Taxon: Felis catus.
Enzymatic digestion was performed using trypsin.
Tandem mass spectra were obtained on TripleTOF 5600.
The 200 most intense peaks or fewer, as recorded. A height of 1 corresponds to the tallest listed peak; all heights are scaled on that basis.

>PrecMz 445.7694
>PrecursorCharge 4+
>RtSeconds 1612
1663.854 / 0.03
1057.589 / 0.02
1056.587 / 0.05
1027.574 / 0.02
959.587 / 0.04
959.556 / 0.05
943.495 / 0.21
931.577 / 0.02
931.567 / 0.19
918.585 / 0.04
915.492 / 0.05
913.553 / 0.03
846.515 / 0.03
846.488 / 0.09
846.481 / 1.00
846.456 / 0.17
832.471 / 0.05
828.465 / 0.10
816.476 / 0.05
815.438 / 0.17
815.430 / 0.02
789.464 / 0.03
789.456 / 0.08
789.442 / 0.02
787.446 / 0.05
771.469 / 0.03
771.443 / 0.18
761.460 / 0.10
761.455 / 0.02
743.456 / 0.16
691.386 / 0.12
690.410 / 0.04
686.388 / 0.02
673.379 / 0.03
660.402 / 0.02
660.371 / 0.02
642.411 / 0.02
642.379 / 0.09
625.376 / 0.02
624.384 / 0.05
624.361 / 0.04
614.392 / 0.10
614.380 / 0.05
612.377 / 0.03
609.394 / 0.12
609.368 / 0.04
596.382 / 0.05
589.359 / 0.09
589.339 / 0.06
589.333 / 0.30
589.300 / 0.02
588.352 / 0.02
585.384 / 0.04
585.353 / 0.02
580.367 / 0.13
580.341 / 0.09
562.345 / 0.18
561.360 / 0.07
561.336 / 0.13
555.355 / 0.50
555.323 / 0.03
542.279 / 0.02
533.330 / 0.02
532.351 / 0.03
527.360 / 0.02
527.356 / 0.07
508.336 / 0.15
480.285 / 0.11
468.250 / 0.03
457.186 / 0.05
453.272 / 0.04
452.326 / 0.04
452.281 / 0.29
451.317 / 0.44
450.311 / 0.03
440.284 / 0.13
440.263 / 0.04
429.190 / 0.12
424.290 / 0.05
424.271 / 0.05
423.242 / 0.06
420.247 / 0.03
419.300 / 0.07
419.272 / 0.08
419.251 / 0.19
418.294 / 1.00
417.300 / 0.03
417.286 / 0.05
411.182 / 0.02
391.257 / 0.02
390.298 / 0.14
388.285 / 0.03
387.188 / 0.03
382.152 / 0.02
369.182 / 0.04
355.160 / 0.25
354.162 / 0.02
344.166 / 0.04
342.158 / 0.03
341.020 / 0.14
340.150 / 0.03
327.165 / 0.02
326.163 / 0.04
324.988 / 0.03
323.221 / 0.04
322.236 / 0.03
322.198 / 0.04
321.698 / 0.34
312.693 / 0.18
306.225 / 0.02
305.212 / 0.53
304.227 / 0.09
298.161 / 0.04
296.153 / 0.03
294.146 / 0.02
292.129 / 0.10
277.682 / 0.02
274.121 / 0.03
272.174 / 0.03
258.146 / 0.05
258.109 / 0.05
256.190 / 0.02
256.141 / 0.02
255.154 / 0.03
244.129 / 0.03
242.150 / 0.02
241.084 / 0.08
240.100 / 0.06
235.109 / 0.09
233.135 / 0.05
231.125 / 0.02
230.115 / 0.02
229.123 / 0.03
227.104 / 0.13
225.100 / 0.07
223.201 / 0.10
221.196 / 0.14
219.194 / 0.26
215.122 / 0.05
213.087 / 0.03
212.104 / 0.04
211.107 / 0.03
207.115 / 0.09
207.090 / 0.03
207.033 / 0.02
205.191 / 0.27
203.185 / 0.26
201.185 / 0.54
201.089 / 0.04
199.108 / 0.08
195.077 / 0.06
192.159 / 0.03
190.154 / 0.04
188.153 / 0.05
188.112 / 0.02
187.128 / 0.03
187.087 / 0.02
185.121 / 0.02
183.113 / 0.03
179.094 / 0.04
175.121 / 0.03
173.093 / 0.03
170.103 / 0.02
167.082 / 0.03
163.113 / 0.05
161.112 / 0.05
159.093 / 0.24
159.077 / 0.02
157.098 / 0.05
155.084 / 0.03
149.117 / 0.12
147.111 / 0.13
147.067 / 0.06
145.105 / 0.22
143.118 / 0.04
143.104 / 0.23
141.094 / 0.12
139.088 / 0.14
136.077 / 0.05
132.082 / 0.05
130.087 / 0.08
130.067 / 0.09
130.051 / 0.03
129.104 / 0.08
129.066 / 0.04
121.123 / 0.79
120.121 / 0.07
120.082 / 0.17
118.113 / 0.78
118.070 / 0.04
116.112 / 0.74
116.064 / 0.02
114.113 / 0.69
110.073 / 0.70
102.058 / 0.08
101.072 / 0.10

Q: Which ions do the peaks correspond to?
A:
m/z 451.317: y1
m/z 580.367: y2
m/z 418.294: b1
m/z 555.355: b2
m/z 642.379: b3
m/z 321.698: b3²⁺
m/z 789.456: b4
m/z 846.481: b5
m/z 959.556: b6
m/z 480.285: b6²⁺
m/z 562.345: y2-H2O
m/z 690.410: y3-H2O
m/z 691.386: y3-NH3
m/z 561.336: y7-NH3²⁺
m/z 673.379: y9-NH3²⁺
m/z 624.384: b3-H2O
m/z 312.693: b3-H2O²⁺
m/z 771.443: b4-H2O
m/z 828.465: b5-H2O
m/z 390.298: a1
m/z 527.356: a2
m/z 614.392: a3
m/z 761.460: a4
m/z 931.567: a6
m/z 292.129: internal-SFG
m/z 429.190: internal-HSFG
m/z 101.072: imm. Q
m/z 110.073: imm. H
m/z 305.212: tag ion
m/z 114.113: tag reporter
m/z 116.112: tag reporter
m/z 118.113: tag reporter
m/z 120.121: tag reporter
m/z 121.123: tag reporter
m/z 322.198: b3²⁺ M+1
m/z 419.300: b1 M+1

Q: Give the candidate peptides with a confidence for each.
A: [+304.2054]-IHSFGLIQEK[+304.2054]
Confidence in the match: 99%